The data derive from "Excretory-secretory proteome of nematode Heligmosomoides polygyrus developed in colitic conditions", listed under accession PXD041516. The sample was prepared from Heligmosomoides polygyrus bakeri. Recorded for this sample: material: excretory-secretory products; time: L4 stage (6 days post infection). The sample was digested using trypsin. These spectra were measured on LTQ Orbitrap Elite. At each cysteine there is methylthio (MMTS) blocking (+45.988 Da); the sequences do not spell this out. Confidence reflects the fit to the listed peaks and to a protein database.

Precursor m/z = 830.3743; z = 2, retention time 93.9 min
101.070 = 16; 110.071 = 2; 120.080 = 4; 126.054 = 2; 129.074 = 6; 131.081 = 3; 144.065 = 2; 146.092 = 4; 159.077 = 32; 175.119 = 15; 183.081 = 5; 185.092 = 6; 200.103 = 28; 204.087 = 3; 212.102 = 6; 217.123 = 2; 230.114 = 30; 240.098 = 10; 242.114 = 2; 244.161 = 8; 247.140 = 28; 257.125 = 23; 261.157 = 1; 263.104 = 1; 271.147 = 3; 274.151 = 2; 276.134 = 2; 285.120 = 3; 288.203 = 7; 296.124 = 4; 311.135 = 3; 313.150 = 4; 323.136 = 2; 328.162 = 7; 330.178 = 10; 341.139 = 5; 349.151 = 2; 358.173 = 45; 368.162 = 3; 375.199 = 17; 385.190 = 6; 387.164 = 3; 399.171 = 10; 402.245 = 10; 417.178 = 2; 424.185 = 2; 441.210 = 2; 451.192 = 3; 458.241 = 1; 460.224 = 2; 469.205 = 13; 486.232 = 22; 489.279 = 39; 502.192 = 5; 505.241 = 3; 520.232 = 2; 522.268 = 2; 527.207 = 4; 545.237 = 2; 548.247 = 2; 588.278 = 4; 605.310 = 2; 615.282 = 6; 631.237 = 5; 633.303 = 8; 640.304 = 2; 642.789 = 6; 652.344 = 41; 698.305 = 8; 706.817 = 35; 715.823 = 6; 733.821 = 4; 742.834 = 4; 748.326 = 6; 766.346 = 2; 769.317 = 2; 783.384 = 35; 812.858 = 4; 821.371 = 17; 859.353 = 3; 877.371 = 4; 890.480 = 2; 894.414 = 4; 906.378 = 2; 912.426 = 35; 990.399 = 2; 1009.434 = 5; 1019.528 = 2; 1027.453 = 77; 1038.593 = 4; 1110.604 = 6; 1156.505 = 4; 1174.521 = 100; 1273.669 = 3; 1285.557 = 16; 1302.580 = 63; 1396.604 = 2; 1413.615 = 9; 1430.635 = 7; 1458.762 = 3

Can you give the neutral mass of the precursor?
1658.734 Da, found by subtracting 1.00728 from the m/z and multiplying the difference by 2.

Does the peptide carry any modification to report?
Negative.

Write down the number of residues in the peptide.
Number of residues: 14.

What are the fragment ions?
1174.521: y9
1027.453: y8
1302.580: y10
358.173: b4
652.344: y5
489.279: y4
912.426: y7
706.817: y11-H2O^2
783.384: y6
159.077: b2
230.114: b3
200.103: int AQ
257.125: int QQ
486.232: b5
821.371: parent-H2O^2
101.070: immonium Q
1285.557: y10-NH3
175.119: y1
469.205: b5-NH3
402.245: y3
330.178: a4
1413.615: y11-NH3
633.303: b6
288.203: y2
1430.635: y11
328.162: int AQQ
642.789: y10-H2O^2
748.326: b7
715.823: y11^2
212.102: b3-H2O
1009.434: y8-H2O
894.414: y7-H2O
120.080: immonium F
877.371: b8
742.834: y12-NH3^2
1156.505: y9-H2O
859.353: b8-H2O
131.081: a2
276.134: int QF
990.399: b9-H2O
263.104: int FD

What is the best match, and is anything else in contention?
TGAQQFDEMYSNLR
Assignment confidence: very strong, 99%
Next best: none found

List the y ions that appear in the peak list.
y1, y2, y3, y4, y5, y6, y7, y8, y9, y10 and y11.

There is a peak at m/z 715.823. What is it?
m/z 715.823 is assigned as y11^2, that is, the last 11 residues (QQFDEMYSNLR), charge 2+.

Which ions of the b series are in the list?
b2, b3, b4, b5, b6, b7 and b8.

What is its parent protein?
Lysozyme-3 (lys-3, G3C8W3), residues 104 to 117.